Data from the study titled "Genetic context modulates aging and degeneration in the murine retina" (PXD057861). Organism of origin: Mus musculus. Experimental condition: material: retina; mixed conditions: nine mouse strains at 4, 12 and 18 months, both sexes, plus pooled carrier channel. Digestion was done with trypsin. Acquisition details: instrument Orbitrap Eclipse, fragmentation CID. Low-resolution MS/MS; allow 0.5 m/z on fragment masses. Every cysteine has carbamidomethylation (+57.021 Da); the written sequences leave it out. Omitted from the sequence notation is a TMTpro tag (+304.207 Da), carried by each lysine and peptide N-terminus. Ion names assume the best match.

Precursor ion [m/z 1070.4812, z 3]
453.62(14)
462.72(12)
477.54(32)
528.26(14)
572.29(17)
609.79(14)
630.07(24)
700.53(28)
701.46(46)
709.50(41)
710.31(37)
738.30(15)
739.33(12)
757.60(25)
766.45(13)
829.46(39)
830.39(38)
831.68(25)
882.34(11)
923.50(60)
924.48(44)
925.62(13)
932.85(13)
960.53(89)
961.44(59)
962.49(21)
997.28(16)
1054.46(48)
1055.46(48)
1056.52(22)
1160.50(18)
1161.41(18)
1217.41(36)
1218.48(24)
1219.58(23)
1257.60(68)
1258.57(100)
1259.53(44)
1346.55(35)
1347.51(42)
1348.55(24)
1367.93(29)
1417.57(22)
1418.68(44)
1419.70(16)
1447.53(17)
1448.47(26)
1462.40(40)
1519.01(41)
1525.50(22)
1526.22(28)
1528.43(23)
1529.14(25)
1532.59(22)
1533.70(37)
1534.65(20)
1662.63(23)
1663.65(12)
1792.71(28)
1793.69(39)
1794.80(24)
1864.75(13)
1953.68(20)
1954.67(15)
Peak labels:
mz,ion
572.29,y4
700.53,y5 +Q
829.46,y6 +E
960.53,y7 +M
1160.50,y9 +SI
1257.60,y10 +P
1417.57,y11 +C
709.50,y11++
1532.59,y12 +D
831.68,y13++ +E
882.34,y14++ +T
932.85,y15++ +T
997.28,y16++ +E
738.30,b4
923.50,b6 +GQ
1054.46,b7 +M
1217.41,b8 +Y
1346.55,b9 +E
1447.53,b10 +T
1792.71,b13 +TED
924.48,b6 13C
961.44,y7 13C
1218.48,b8 13C
Leading candidate: GDFNGQMYETTEDCPSIMEQFHLR
Conf.: very high
PTMs: only the fixed ones | Formula: C131[13C]7H206N34[15N]2O46S3 | Monoisotopic mass: 3208.4225 Da | Precursor error: -0.2 ppm | Cleavages seen: 15 of 23 | Protein match: Gamma-crystallin S (Crygs, O35486) | Protein positions: 102-125 | Species: Mus musculus